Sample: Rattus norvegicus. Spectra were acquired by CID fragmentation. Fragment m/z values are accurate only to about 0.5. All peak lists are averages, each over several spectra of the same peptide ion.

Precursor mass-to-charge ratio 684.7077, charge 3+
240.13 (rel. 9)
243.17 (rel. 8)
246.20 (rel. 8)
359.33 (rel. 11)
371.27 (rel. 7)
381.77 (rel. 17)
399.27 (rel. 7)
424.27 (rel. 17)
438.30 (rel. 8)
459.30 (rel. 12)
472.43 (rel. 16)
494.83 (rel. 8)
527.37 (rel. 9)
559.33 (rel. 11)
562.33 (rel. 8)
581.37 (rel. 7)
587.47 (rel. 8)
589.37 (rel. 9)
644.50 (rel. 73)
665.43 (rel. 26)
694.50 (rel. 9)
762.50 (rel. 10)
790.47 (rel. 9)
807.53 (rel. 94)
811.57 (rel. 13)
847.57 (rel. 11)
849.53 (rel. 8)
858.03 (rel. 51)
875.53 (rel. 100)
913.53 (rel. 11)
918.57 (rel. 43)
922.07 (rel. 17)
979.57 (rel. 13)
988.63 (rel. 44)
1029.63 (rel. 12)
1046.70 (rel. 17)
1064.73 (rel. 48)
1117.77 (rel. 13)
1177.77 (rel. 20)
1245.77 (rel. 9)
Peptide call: LKEM[+15.9949]FPIIEQYGDILVK - near certain
Formula: C96H154N20O27S
Peak identities: 246.20 is y2 | 359.33 is y3 | 371.27 is b3 | 381.77 is b6++ | 438.30 is b7++ | 472.43 is y4 | 494.83 is b8++ | 559.33 is b9++ | 587.47 is y5 | 589.37 is y10++ | 644.50 is y6 | 665.43 is b5 | 694.50 is y12++ | 762.50 is b6 | 790.47 is y7-NH3 or b13++ | 807.53 is y7 | 847.57 is b14++ or a7 | 875.53 is b7 | 918.57 is y8-NH3 | 988.63 is b8 | 1064.73 is y9 | 1117.77 is b9 | 1177.77 is y10 | 1245.77 is b10